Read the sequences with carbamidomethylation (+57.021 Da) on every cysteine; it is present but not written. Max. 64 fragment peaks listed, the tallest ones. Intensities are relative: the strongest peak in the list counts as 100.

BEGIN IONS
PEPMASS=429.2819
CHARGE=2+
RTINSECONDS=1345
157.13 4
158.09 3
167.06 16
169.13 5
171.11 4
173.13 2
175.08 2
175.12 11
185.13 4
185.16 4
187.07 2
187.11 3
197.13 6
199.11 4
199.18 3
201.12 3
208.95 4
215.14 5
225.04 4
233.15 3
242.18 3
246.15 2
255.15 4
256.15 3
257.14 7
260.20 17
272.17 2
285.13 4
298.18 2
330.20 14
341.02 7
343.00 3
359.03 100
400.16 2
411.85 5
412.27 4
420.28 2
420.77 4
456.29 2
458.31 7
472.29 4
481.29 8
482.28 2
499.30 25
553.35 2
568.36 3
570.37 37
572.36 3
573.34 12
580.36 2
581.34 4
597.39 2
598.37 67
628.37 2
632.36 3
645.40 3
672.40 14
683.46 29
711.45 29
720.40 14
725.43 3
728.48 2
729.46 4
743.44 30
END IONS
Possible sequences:
1. RLAASVLK - high
Molecular formula: C38H72N12O10 | Calculated monoisotopic mass: 856.5494 Da | Share of listed intensity explained: 40% | Bond coverage: 4 of 7
Fragment assignments: {"b(6)": 598.37, "a(6)": 570.37, "b(7)": 711.45, "a(7)": 683.46, "b(5)": 499.30, "y(2)": 260.20, "b(5)-H2O": 481.29, "y(4)-NH3++": 215.14, "b(6)-NH3": 581.34, "prec-NH3++": 420.77, "b(4)": 412.27, "y(2)-H2O": 242.18, "b(6)-H2O": 580.36, "prec-H2O++": 420.28}

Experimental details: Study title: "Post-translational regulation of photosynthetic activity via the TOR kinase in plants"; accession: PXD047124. The specimen is from Nicotiana benthamiana. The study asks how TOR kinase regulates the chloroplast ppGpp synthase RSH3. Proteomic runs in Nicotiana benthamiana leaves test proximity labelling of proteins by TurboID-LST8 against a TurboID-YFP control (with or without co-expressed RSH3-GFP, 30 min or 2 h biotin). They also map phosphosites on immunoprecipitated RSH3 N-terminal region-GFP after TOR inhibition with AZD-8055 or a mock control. Experimental condition: material: leaf; treatment: biotin labelling; time: 30 min; extract: streptavidin enrichment of biotinylated proteins. The digest was prepared with trypsin. How were the spectra acquired? On Q Exactive, using HCD.